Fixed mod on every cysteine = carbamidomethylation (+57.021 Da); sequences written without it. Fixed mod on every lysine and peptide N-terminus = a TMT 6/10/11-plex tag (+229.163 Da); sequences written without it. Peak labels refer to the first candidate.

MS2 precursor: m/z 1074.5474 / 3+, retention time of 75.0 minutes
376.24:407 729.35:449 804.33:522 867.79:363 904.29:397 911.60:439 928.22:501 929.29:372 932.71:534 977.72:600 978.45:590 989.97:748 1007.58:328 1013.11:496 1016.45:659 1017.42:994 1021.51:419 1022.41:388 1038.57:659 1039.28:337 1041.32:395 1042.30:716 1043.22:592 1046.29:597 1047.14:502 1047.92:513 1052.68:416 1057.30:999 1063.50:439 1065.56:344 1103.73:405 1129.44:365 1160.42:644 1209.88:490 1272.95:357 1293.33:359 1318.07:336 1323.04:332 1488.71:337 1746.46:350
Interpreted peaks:
* 804.33 = y6
* 1016.45 = y8
* 1129.44 = y9
* 1488.71 = y12
* 1042.30 = y17 2+
* 867.79 = b14 2+
* 989.97 = b16 2+
* 1103.73 = b18 2+
* 1160.42 = b19 2+
* 1209.88 = b20 2+
ID: APVTDTN(+0.98)IPSHLEQMLDILVQEENER
Estimated probability: 55%
Alternative assignments: APVTDTNIPSHLEQ(+0.98)MLDILVQEENER, probability 30%; another sequence or form, probability 15%
Localization is not certain.

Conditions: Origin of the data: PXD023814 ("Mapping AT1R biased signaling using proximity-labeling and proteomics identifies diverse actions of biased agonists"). Sample from Homo sapiens. The study maps proteins near the angiotensin II type 1 receptor (AT1R) after stimulation with six ligands of different bias (full agonist, partial agonist, G protein-biased and beta-arrestin-biased agonists) at 90 s, 10 min and 60 min, using APEX peroxidase proximity labeling in receptor-overexpressing cells. Biotinylated proteins were enriched and quantified by multiplexed TMT proteomics, with four independent experiments per time point. Sample conditions: material: cells (streptavidin-enriched proximity-labeled proteins); genotype: doxycycline-inducible AT1R-APEX overexpression; extract: biotin-streptavidin enrichment; method: TMT multiplexed labeling, Orbitrap. The enzyme used for digestion was trypsin. How were the ions fragmented? By CID. Fragment tolerance: 0.5 m/z.